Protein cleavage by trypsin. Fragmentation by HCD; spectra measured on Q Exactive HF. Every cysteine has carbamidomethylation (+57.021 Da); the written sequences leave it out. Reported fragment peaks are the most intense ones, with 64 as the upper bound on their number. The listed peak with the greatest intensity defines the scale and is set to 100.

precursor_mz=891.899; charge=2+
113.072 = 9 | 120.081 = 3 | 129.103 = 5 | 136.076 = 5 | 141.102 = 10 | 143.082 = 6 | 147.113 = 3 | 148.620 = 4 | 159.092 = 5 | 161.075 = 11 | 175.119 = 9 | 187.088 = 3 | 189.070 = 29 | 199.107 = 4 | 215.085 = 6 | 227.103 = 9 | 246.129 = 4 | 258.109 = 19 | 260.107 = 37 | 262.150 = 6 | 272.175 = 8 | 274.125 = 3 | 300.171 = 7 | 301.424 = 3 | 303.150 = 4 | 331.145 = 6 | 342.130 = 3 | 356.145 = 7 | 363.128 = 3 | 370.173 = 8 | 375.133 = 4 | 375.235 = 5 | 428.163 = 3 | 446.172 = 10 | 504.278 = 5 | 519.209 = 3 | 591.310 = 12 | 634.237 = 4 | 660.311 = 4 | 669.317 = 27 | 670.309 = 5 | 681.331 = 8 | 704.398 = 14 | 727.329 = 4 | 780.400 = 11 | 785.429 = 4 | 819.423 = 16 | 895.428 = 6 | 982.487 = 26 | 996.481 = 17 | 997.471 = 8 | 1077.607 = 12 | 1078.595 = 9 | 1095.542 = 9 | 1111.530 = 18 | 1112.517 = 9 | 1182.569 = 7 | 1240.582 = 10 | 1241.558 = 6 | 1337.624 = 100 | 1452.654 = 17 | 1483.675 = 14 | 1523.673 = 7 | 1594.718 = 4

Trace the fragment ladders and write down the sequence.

Precursor neutral mass is 1781.783 Da (m/z 891.899, charge state 2+).

y ladder, read from the C-terminal end, beginning with water plus a proton (19.018):
y1 175.119: +156.101 = R
y2 262.150: +87.031 = S
y3 375.235: +113.085 = L/I
y4 504.278: +129.043 = E
y5 591.310: +87.032 = S
y6 704.398: +113.088 = L/I
y7 819.423: +115.025 = D
y8 982.487: +163.064 = Y
y9 1111.530: +129.043 = E
y10 1240.582: +129.052 = E
y11 1337.624: +97.042 = P
y12 1452.654: +115.030 = D
y14 1594.718: +142.064 = maybe A + A
Final y -> MH+: 188.07 = tentatively G + M, or S + T, order unknown

We read the b series from the N-terminus, starting from a proton (1.007):
b2 189.070: +188.063 = tentatively G + M, or S + T, order unknown
b3 260.107: +71.037 = A
b4 331.145: +71.038 = A
b5 446.172: +115.027 = D

Reading, N- to C-terminus: [gap 188.063]AADPEEYDLSELSR (unresolved stretches are given as masses). Any L could be I.

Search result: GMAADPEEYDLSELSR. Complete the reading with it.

GM weighs 188.062, for the gap of 188.063.
The peptide's calculated mass is 1781.778 Da.

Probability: 99%
Peak identities:
- y1, 175.119
- y2, 262.150
- y3, 375.235
- y4, 504.278
- y5, 591.310
- y6, 704.398
- y7, 819.423
- y8, 982.487
- y9, 1111.530
- y10, 1240.582
- y11, 1337.624
- y11^2+, 669.317
- y12, 1452.654
- y14, 1594.718
- b2, 189.070
- b3, 260.107
- b4, 331.145
- b5, 446.172
- y11-H2O^2+, 660.311
- b5-H2O, 428.163
- a2, 161.075
- a4, 303.150
- internal AA, 143.082
- internal PE-CO, 199.107
- internal PE, 227.103
- internal AAD, 258.109
- internal MAA, 274.125
- internal DPE, 342.130
- internal PEE, 356.145
- internal PEEY, 519.209
- internal PEEYD, 634.237
- imm Y, 136.076